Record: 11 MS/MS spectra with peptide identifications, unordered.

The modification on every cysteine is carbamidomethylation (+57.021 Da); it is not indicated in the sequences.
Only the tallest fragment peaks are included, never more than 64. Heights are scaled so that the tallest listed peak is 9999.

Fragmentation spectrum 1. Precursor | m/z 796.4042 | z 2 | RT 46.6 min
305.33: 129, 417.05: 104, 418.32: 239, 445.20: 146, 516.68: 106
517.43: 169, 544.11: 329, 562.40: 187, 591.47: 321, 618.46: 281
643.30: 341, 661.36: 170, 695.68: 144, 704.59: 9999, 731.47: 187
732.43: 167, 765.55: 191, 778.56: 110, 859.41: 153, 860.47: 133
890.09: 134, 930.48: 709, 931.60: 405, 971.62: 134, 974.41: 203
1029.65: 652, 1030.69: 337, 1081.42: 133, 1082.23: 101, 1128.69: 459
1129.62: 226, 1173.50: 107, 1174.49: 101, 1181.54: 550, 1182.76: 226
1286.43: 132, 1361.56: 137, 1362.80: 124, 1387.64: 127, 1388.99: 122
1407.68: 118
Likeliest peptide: AIPEPTFAFPSTDAK
Confidence: good
Close rivals: n/a
Calculated mass: 1590.7930 Da; Mass error: +0.5 ppm; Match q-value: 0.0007
Fragment assignments: 704.59 y13²⁺; 1181.54 y11; 618.46 y6; 974.41 b9

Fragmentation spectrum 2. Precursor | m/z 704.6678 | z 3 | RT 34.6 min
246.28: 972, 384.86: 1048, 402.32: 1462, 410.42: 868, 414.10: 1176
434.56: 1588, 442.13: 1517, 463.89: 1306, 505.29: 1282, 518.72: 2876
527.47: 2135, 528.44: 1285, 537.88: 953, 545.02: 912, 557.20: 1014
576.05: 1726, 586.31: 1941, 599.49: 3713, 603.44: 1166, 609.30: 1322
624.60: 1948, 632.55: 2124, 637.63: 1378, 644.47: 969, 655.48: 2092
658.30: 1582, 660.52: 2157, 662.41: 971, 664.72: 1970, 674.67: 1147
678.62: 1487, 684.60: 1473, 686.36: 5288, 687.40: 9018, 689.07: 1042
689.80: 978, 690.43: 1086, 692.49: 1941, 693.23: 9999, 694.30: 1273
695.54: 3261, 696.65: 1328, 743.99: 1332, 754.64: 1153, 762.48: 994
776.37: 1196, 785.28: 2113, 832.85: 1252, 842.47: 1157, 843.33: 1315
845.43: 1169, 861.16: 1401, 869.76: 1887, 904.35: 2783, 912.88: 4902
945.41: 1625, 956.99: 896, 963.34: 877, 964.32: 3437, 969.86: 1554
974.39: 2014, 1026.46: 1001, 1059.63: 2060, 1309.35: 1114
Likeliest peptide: WTSDDKVINPNGWAESHR
Confidence: firm
Close rivals: n/a
Calculated mass: 2110.9821 Da; Mass error: -0.2 ppm; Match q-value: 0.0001
Fragment assignments: 912.88 y16²⁺; 599.49 y5; 527.47 y9²⁺; 785.28 y6; 655.48 b12-H2O²⁺; 1059.63 b9; 664.72 b12²⁺; 869.76 y15²⁺; 945.41 b8; 969.86 b17²⁺; 609.30 y16³⁺; 842.47 y7; 754.64 y13²⁺; 690.43 y12²⁺; 963.34 y17²⁺

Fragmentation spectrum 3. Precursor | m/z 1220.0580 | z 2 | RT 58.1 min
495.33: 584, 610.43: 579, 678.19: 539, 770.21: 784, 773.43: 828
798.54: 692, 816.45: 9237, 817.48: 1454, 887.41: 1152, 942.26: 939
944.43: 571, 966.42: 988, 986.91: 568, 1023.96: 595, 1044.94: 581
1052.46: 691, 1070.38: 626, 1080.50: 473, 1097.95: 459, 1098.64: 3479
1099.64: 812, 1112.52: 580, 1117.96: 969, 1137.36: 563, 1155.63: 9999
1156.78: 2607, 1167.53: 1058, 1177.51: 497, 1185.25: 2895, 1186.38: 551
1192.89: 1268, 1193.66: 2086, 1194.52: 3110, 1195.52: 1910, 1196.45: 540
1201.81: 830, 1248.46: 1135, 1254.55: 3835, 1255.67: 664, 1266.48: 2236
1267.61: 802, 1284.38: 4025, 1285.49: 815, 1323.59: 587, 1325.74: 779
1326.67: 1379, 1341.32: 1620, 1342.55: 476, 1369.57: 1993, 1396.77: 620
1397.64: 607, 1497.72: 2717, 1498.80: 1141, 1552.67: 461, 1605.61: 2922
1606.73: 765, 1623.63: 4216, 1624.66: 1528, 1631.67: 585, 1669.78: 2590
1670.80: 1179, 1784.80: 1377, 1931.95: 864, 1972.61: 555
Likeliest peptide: GFFGVFDGDGADVGPGGAPGSDAIEK
Confidence: firm
Close rivals: n/a
Calculated mass: 2438.1026 Da; Mass error: -0.5 ppm; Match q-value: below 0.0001
Fragment assignments: 1155.63 y13; 816.45 y8; 1623.63 b18; 1284.38 b13; 1254.55 y14; 1098.64 y12; 1605.61 b18-H2O; 1185.25 b12; 1497.72 y17; 1156.78 y13 13C; 1669.78 y19; 1266.48 b13-H2O; 1369.57 y15; 1341.32 b14; 1624.66 b18 13C; 817.48 y8 13C; 1784.80 y20; 1670.80 y19 13C; 887.41 y9; 1498.80 y17 13C; 1167.53 b12-H2O; 966.42 y21²⁺; 1117.96 y24²⁺; 942.26 b9; 1931.95 y21; 1285.49 b13 13C; 1099.64 y12 13C; 1267.61 b13-H2O 13C; 770.21 b7; 1606.73 b18-H2O 13C; 1052.46 b11-H2O; 1255.67 y14 13C; 1070.38 b11; 1323.59 b14-H2O; 944.43 y10; 1137.36 y13-H2O; 1186.38 b12 13C; 1080.50 y12-H2O; 1552.67 b17

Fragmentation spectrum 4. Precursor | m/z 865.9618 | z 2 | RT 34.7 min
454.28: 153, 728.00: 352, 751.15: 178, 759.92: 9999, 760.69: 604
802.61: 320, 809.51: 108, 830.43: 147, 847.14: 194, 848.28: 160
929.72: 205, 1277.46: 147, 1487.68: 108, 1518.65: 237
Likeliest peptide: LVPGM[Oxidation]TSNIGYQPLPK
Confidence: good
Close rivals: n/a
Calculated mass: 1729.9073 Da; Mass error: +1.0 ppm; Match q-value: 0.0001
Fragment assignments: 759.92 y14²⁺; 802.61 y7; 1518.65 y14; 929.72 b9; 454.28 y4; 1277.46 b12; 1487.68 b14

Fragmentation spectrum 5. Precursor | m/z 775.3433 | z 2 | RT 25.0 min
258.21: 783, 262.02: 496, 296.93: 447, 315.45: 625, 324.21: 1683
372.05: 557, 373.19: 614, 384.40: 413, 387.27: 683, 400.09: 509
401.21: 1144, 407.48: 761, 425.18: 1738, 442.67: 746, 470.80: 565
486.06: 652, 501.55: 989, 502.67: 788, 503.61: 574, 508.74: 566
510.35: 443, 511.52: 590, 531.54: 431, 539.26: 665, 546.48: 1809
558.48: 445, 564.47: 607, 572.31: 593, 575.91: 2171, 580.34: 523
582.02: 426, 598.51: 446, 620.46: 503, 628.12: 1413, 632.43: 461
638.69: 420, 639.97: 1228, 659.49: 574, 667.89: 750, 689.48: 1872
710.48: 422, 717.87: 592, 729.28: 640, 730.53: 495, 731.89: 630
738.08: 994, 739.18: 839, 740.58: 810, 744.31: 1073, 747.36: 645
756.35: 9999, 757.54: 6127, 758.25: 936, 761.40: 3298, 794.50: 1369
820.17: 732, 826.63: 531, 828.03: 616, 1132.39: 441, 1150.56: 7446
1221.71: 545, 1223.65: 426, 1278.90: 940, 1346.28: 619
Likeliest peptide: DGVGAPCVSATSDEGK
Confidence: good
Close rivals: n/a
Calculated mass: 1548.6726 Da; Mass error: -0.4 ppm; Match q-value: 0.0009
Fragment assignments: 756.35 b8; 1150.56 y11; 757.54 b8 13C; 575.91 y11²⁺; 689.48 y14²⁺ or y7-H2O; 794.50 y8; 639.97 y13²⁺; 1278.90 y13; 717.87 y15²⁺; 1221.71 y12; 400.09 b5

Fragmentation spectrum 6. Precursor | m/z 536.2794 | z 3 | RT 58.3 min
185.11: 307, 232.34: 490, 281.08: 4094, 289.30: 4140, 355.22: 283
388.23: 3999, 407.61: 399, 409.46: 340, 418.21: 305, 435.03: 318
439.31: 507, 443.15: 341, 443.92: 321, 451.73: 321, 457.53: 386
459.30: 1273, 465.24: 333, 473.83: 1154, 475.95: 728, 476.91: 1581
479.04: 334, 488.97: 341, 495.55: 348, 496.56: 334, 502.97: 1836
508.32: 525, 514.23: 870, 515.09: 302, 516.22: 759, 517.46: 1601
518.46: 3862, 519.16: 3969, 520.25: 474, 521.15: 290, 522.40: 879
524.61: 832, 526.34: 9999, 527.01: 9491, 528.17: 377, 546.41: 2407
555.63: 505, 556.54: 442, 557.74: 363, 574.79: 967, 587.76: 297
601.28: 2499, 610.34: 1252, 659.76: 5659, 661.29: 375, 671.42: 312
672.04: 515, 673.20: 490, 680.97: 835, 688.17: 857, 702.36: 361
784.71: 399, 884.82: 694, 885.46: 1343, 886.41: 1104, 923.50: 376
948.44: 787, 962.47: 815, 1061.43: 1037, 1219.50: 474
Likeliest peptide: VFDALDPFGVSAVGGR
Confidence: firm
Close rivals: n/a
Calculated mass: 1605.8151 Da; Mass error: +0.8 ppm; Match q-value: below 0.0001
Fragment assignments: 659.76 b13²⁺; 289.30 y3; 388.23 y4; 601.28 b12-H2O²⁺; 546.41 y6 or b5; 459.30 y5; 610.34 b12²⁺; 473.83 y10²⁺; 1061.43 y11 or b10; 574.79 b11²⁺; 522.40 b10-H2O²⁺ or y11-H2O²⁺; 688.17 b14²⁺; 680.97 y14²⁺; 962.47 b9; 232.34 y2; 1219.50 b12; 661.29 b6; 702.36 y8; 587.76 y12²⁺

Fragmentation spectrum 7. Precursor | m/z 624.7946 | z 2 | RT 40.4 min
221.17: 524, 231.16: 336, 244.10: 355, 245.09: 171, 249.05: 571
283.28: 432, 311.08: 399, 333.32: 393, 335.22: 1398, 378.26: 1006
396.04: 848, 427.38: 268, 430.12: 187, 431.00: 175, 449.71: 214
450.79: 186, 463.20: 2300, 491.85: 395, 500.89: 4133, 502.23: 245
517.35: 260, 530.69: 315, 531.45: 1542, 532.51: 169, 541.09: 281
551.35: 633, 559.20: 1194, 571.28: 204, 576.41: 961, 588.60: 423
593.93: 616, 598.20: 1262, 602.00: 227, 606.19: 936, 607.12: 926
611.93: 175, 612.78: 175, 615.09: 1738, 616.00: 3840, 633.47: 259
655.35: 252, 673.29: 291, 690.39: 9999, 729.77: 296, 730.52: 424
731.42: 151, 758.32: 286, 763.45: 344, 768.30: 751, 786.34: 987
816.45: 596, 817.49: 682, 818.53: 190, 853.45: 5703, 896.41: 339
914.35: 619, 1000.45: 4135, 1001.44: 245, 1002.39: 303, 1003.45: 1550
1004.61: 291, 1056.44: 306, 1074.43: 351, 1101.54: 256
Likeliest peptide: FTFYGGLQCR
Confidence: firm
Close rivals: n/a
Calculated mass: 1247.5757 Da; Mass error: -0.9 ppm; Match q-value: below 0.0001
Fragment assignments: 690.39 y6; 853.45 y7; 1000.45 y8; 500.89 y8²⁺; 616.00 prec-H2O²⁺; 463.20 y3; 335.22 y2; 598.20 b5-H2O; 559.20 b4; 378.26 b3-H2O; 786.34 b7; 576.41 y4; 396.04 b3; 768.30 b7-H2O; 551.35 y9²⁺; 914.35 b8; 249.05 b2; 221.17 a2; 1074.43 b9; 896.41 b8-H2O; 231.16 b2-H2O; 1056.44 b9-H2O; 758.32 a7; 541.09 b4-H2O; 427.38 y7²⁺; 633.47 y5; 1101.54 y9; 655.35 b6-H2O; 1001.44 y8 13C

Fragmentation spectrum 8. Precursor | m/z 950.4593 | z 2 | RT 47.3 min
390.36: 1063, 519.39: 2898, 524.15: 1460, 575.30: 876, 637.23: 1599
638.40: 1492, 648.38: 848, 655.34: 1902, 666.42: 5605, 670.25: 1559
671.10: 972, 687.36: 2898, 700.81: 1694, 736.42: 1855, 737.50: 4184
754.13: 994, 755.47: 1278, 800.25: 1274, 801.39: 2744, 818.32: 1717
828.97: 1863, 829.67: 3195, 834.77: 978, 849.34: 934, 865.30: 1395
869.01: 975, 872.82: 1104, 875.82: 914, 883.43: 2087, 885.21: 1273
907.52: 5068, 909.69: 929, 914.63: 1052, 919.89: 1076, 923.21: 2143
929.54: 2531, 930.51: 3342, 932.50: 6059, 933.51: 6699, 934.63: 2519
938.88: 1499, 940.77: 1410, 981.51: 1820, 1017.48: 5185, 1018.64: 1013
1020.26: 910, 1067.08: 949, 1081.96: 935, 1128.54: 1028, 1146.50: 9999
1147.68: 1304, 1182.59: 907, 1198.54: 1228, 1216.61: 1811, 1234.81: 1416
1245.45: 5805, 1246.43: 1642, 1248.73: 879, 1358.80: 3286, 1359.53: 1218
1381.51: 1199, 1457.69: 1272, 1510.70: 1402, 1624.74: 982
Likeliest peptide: ENAQVLVESTYFENTR
Confidence: firm
Close rivals: n/a
Calculated mass: 1898.9010 Da; Mass error: +1.6 ppm; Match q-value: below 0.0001
Fragment assignments: 1146.50 y9; 1245.45 y10; 666.42 y5; 1017.48 y8; 737.50 b7-NH3; 930.51 y7; 1358.80 y11; 519.39 y4; 883.43 b8; 655.34 b6; 828.97 y14²⁺; 736.42 b7-H2O; 1216.61 b11-H2O; 1246.43 y10 13C; 637.23 b6-H2O; 524.15 b5-H2O; 1234.81 b11; 1510.70 b13; 1147.68 y9 13C; 1457.69 y12; 1381.51 b12; 390.36 y3; 1128.54 y9-H2O; 1018.64 y8 13C; 1624.74 b14; 648.38 y5-H2O

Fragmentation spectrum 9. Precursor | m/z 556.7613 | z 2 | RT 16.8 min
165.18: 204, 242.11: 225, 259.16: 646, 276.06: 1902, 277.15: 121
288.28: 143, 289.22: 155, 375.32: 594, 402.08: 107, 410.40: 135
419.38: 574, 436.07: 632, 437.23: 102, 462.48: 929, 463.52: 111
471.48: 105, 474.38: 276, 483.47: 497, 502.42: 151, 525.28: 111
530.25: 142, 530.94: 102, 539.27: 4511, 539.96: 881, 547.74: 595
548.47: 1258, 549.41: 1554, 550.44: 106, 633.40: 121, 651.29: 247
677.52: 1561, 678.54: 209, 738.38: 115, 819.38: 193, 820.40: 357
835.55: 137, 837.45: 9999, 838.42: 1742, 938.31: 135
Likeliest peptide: FQCQSSSLR
Confidence: firm
Close rivals: n/a
Calculated mass: 1111.5080 Da; Mass error: +0.0 ppm; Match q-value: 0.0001
Fragment assignments: 837.45 y7; 276.06 b2; 838.42 y7 13C; 677.52 y6; 549.41 y5; 462.48 y4; 259.16 b2-NH3; 547.74 prec-H2O²⁺; 375.32 y3; 483.47 y8²⁺; 820.40 y7-NH3; 474.38 y8-H2O²⁺; 651.29 b5; 678.54 y6 13C; 288.28 y2; 738.38 b6; 463.52 y4 13C; 550.44 y5 13C

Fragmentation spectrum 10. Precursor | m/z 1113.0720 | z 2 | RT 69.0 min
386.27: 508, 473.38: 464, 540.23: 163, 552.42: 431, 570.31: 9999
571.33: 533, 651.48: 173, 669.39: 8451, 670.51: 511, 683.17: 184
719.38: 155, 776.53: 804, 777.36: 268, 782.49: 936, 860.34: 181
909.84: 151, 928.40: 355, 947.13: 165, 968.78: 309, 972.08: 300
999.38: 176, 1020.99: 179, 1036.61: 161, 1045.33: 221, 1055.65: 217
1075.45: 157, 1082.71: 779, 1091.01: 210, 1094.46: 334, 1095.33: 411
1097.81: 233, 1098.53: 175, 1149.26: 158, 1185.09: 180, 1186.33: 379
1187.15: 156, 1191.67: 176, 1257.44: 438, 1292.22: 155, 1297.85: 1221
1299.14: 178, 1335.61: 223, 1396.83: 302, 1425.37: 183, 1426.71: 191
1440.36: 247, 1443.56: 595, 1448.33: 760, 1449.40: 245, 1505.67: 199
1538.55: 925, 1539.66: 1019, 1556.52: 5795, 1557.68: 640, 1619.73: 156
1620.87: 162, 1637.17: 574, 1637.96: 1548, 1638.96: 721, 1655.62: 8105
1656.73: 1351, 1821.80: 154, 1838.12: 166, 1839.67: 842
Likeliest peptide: DLSIWDVVSQNWIVPSPGGR
Confidence: firm
Close rivals: n/a
Calculated mass: 2224.1277 Da; Mass error: +0.8 ppm; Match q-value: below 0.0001
Fragment assignments: 570.31 y6; 669.39 y7; 1655.62 b14; 1556.52 b13; 1637.96 b14-H2O; 1656.73 b14 13C; 1297.85 y12; 1539.66 b13-NH3; 782.49 y8; 1538.55 b13-H2O; 1839.67 b16; 1082.71 y10; 1557.68 b13 13C; 1443.56 b12; 571.33 y6 13C; 670.51 y7 13C; 386.27 y4; 473.38 y5; 1257.44 b11; 552.42 y6-H2O; 928.40 b8; 968.78 y9; 1396.83 y13; 1055.65 y19²⁺

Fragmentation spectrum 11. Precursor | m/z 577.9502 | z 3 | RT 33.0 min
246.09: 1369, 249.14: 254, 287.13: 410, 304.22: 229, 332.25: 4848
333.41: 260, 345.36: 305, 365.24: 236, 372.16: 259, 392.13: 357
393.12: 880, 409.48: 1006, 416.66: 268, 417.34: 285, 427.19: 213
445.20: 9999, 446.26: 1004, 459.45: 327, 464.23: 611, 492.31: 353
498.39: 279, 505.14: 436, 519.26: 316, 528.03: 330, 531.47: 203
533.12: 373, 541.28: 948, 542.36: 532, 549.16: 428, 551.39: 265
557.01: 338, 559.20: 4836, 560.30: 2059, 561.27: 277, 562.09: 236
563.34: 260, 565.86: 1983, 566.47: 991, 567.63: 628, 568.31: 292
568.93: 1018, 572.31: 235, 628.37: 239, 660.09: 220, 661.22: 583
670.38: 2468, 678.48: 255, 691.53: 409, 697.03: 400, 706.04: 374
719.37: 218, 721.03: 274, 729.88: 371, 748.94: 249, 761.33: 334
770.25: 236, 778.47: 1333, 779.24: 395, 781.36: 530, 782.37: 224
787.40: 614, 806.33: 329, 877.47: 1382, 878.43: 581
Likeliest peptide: GTYAPTSATYM[Oxidation]LNAVR
Confidence: firm
Close rivals: n/a
Calculated mass: 1730.8298 Da; Mass error: -0.6 ppm; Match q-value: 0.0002
Fragment assignments: 670.38 y12²⁺; 778.47 y14-H2O²⁺; 393.12 b4; 345.36 y3; 719.37 y6

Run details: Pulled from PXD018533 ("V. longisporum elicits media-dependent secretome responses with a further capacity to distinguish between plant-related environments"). Species of origin: Verticillium longisporum. The sample: strain: Vl43; material: culture supernatant (exoproteome); medium: simulated xylem medium; time: 4 days in test medium after 4 days pre-culture. The proteins underwent trypsin digestion. Instrument: LTQ Orbitrap Velos, CID. MS2 resolution: low (0.5 m/z tolerance).